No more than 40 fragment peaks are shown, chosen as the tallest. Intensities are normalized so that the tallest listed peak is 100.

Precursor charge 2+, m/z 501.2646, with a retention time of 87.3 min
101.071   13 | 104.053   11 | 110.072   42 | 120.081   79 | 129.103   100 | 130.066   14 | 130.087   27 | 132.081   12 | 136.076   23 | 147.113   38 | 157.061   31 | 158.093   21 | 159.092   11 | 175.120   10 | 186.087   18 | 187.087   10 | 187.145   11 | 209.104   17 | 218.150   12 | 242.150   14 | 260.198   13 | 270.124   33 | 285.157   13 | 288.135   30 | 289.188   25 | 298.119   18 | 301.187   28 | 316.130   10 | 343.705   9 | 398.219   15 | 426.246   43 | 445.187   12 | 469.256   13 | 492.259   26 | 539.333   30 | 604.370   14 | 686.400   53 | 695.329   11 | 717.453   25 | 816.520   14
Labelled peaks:
147.11 → y1 +K
218.15 → y2 +A
289.19 → y3 +A
426.25 → y4 +H
539.33 → y5 +L
686.40 → y6 +F
343.71 → y6(2+)
316.13 → b2 +EW
129.10 → y1-H2O
130.09 → y1-NH3
298.12 → b2-H2O
445.19 → b3-H2O
695.33 → b5-H2O
288.14 → a2
492.26 → p-H2O(2+)
209.10 → HA internal
398.22 → FLH internal
469.26 → FLHA internal
110.07 → immonium H
120.08 → immonium F
159.09 → immonium W
Call: EWFLHAAK (confidence 99%)
Explained intensity: 65%
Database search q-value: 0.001

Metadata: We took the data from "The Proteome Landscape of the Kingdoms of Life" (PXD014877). Protease for the digest: trypsin. Spectra were recorded on Q Exactive using HCD fragmentation.